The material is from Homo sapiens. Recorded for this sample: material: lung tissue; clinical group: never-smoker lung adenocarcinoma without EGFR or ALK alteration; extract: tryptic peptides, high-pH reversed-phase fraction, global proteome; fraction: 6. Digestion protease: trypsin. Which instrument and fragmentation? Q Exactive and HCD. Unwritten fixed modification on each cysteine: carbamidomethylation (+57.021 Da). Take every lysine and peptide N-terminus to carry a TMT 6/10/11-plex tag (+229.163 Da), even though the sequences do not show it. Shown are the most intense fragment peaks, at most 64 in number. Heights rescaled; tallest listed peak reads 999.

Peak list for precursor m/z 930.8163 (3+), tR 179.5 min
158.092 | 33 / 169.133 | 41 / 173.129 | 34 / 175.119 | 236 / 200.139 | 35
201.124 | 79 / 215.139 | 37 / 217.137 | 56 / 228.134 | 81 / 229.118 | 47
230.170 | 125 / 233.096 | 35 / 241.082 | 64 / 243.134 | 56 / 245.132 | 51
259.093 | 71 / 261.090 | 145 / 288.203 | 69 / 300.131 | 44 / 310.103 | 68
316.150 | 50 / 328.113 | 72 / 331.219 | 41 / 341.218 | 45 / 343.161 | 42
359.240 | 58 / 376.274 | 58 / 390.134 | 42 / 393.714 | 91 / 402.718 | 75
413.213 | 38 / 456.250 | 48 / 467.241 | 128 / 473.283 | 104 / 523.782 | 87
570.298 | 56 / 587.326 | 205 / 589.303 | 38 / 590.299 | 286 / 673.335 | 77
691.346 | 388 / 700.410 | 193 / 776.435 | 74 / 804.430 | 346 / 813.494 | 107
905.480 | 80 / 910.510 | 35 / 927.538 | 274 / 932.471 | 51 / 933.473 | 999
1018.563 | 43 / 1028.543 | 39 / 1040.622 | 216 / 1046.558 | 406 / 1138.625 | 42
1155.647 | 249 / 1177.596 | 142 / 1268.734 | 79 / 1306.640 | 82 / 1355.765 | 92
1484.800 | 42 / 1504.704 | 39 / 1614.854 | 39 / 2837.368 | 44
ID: TSGDTLELMEESLDINLLNNAIR [0.99]
Modified residues: only the fixed ones | Precursor mass error: -1.8 ppm | From protein: Nuclear pore complex protein Nup160 (NUP160, Q12769) | Residues: 107-129 | Residues the ladder does not order: S2-D4
Fragment annotation: 175.119 y1, 288.203 y2, 359.240 y3, 473.283 y4, 587.326 y5, 700.410 y6, 813.494 y7, 927.538 y8, 1040.622 y9, 1155.647 y10, 1268.734 y11, 1355.765 y12, 1484.800 y13, 331.219 b1, 590.299 b4, 691.346 b5, 804.430 b6, 933.473 b7, 1046.558 b8, 1177.596 b9, 1306.640 b10, 158.092 y1-NH3, 570.298 y5-NH3, 910.510 y8-NH3, 1138.625 y10-NH3, 673.335 b5-H2O, 1028.543 b8-H2O, 1504.704 b12-H2O, 776.435 a6, 905.480 a7, 1018.563 a8, 173.129 int. SL-CO, 200.139 int. IN-CO, 201.124 int. SL, 215.139 int. TL, 217.137 int. LM-CO, 228.134 int. IN, 229.118 int. LD, 233.096 int. ME-CO, 241.082 int. EE-H2O, 243.134 int. LE, 245.132 int. LM, 259.093 int. EE, 261.090 int. ME, 300.131 int. NNA, 316.150 int. SLD, 341.218 int. INL, 343.161 int. DIN, 390.134 int. MEE, 413.213 int. LNNA, 230.170 whole tag